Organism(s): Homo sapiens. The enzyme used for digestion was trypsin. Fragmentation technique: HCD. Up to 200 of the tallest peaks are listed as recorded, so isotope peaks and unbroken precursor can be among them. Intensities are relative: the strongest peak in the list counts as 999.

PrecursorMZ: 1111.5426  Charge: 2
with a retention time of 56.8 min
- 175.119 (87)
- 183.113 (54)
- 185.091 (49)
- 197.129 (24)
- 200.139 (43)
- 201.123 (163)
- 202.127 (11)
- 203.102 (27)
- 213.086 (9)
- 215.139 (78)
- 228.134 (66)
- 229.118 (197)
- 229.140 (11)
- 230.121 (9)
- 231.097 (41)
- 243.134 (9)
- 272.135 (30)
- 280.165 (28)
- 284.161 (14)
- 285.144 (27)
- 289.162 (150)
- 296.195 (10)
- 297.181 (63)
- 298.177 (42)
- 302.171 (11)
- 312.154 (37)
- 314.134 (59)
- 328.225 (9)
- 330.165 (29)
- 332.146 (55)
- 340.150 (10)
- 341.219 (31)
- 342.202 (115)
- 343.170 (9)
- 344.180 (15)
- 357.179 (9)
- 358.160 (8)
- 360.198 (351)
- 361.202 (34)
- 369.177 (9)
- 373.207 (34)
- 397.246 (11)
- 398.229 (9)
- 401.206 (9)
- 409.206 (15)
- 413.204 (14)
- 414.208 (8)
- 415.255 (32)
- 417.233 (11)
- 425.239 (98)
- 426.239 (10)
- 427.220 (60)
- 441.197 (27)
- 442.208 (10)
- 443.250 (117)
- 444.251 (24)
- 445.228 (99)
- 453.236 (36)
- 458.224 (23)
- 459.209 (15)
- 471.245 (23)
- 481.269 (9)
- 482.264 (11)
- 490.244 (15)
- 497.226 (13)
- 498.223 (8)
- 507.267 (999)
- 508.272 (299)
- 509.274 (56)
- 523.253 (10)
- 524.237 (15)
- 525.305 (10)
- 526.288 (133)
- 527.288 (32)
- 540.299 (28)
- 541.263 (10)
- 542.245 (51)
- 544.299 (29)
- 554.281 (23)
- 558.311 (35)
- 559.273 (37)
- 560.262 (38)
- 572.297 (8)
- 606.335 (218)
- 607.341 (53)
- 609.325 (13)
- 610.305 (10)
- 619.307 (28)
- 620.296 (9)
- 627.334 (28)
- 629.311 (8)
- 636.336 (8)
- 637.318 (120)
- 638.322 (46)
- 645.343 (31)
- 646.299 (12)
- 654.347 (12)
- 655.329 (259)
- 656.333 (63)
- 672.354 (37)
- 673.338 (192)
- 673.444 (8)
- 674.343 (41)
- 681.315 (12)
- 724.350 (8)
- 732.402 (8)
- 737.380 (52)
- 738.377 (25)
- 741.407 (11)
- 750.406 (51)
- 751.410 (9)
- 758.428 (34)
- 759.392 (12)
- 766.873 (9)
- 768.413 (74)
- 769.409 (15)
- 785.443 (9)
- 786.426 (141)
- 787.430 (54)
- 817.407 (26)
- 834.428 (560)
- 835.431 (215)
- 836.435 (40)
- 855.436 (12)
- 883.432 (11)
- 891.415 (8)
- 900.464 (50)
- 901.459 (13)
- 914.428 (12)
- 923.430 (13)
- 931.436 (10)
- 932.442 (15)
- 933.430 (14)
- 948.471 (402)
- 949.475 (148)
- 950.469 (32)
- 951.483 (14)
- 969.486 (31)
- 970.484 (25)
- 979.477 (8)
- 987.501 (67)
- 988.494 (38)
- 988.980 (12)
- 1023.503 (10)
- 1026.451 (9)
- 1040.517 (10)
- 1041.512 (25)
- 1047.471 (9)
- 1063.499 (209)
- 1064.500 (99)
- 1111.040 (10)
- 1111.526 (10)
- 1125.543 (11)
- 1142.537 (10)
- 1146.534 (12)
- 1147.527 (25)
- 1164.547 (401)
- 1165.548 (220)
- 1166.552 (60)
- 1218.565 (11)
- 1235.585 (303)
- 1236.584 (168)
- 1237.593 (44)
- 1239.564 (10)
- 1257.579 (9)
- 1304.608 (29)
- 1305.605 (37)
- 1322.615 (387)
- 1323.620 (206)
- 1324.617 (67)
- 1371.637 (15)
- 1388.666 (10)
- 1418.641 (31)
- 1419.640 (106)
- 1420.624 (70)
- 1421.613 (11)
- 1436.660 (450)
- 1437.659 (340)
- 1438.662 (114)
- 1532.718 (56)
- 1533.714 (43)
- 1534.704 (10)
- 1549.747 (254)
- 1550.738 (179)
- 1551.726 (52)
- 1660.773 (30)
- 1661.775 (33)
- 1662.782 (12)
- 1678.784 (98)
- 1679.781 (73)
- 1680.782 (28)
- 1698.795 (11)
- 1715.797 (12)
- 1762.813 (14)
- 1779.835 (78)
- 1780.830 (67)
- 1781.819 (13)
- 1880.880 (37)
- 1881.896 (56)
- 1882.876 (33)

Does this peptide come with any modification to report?
Yes, specifically deamidation on N1.

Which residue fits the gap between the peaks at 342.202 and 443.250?
With a residue mass of 101.048, threonine (T) matches the gap of 101.048.

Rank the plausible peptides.
N(deam)IITTELNSATDNPMVFANR
Posterior probability: 0.99

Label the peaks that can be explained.
ion	m/z
y1	175.119
y2	289.162
y3	360.198
y4	507.267
y5	606.335
y6	737.380
y7	834.428
y8	948.471
y9	1063.499
y10	1164.547
y11	1235.585
y12	1322.615
y13	1436.660
y14	1549.747
y15	1678.784
y16	1779.835
y17	1880.880
b2	229.118
b3	342.202
b4	443.250
b5	544.299
b6	673.338
b7	786.426
b8	900.464
b9	987.501
y2-NH3	272.135
y3-NH3	343.170
y4-NH3	490.244
y7-NH3	817.407
y10-H2O	1146.534
y10-NH3	1147.527
y11-NH3	1218.565
y12-H2O	1304.608
y13-H2O	1418.641
y13-NH3	1419.640
y14-NH3	1532.718
y15-H2O	1660.773
y16-NH3	1762.813
y18-NH3++	988.980
b4-H2O	425.239
b5-H2O	526.288
b6-H2O	655.329
b7-H2O	768.413
b8-NH3	883.432
b9-H2O	969.486
b10-H2O	1040.517
b10-NH3	1041.512
b12-NH3	1257.579
b13-NH3	1371.637
b16-NH3	1698.795
a2	201.123
a4	415.255
a6	645.343
a7	758.428
internal-TT-H2O	185.091
internal-IT-H2O	197.129
internal-LN-CO	200.139
internal-TT	203.102
internal-TE-H2O	213.086
internal-IT	215.139
internal-LN	228.134
internal-TE	231.097
internal-EL	243.134
internal-TTE-H2O	314.134
internal-IIT	328.225
internal-TTE	332.146
internal-TEL	344.180
internal-ELN	357.179
internal-ITTE	445.228
internal-TELN	458.224
a2 iso1	202.127
internal-LN iso1	229.140
b2 iso1	230.121
y3 iso1	361.202
b4-H2O iso1	426.239
b4 iso1	444.251
y4 iso1	508.272
y4 iso2	509.274
b5-H2O iso1	527.288
y5 iso1	607.341
b6-H2O iso1	656.333
b6 iso1	674.343
y6 iso1	738.377
b7 iso1	787.430
y7 iso1	835.431
y7 iso2	836.435
b8 iso1	901.459
y8 iso1	949.475
b9-H2O iso1	970.484
y9 iso1	1064.500
y10 iso1	1165.548
y10 iso2	1166.552
y11 iso1	1236.584
y11 iso2	1237.593
y12-H2O iso1	1305.605
y12 iso1	1323.620
y12 iso2	1324.617
y13 iso1	1437.659
y13 iso2	1438.662
y14-NH3 iso1	1533.714
y14 iso1	1550.738
y15-H2O iso1	1661.775
y15-H2O iso2	1662.782
y15 iso1	1679.781
y15 iso2	1680.782
y16 iso1	1780.830
y16 iso2	1781.819
y17 iso1	1881.896

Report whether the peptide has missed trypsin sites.
No missed sites.

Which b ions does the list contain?
b2, b3, b4, b5, b6, b7, b8 and b9.

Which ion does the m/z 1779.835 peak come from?
m/z 1779.835 represents y16, namely the last 16 residues (TELNSATDNPMVFANR), charge 1+.